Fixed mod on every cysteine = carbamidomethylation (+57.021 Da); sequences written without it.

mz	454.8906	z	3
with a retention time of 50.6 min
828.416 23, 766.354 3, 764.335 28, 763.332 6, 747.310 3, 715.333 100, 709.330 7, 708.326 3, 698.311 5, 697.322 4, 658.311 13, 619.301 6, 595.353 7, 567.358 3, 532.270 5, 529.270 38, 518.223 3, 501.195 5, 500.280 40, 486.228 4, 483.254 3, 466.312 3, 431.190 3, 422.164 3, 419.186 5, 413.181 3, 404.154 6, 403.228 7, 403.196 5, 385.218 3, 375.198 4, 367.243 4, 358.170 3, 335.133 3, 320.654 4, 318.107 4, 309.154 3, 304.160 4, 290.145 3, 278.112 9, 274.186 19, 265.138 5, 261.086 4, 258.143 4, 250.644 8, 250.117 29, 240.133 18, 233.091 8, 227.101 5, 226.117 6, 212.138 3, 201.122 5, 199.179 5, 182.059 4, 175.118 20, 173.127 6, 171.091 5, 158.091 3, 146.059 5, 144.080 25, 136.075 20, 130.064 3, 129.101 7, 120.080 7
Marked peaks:
| m/z | ion |
|---|---|
| 175.12 | y1 |
| 304.16 | y2 |
| 375.20 | y3 |
| 529.27 | y5 |
| 265.14 | y5^2 |
| 658.31 | y6 |
| 715.33 | y7 |
| 358.17 | y7^2 |
| 828.42 | y8 |
| 278.11 | b2 |
| 335.13 | b3 |
| 422.16 | b4 |
| 158.09 | y1-NH3 |
| 320.65 | y6-H2O^2 |
| 697.32 | y7-H2O |
| 698.31 | y7-NH3 |
| 261.09 | b2-NH3 |
| 318.11 | b3-NH3 |
| 404.15 | b4-H2O |
| 518.22 | b5-NH3 |
| 250.12 | a2 |
| 173.13 | SL-CO internal |
| 201.12 | SL internal |
| 226.12 | AT[Dehydrated]A internal |
| 240.13 | GSL-H2O internal |
| 258.14 | GSL internal |
| 136.08 | imm Y |
Candidate sequences:
  NYGSLIGEAT[Dehydrated]AER | 85%
  none of these | 15%
Modifications: dehydration on T10
Molecular formula: C58H91N17O21
Theoretical neutral mass: 1361.6575 Da
Intensity explained: 57%

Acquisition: Digestion protease: trypsin. How were the spectra acquired? On Orbitrap Fusion Lumos, using HCD.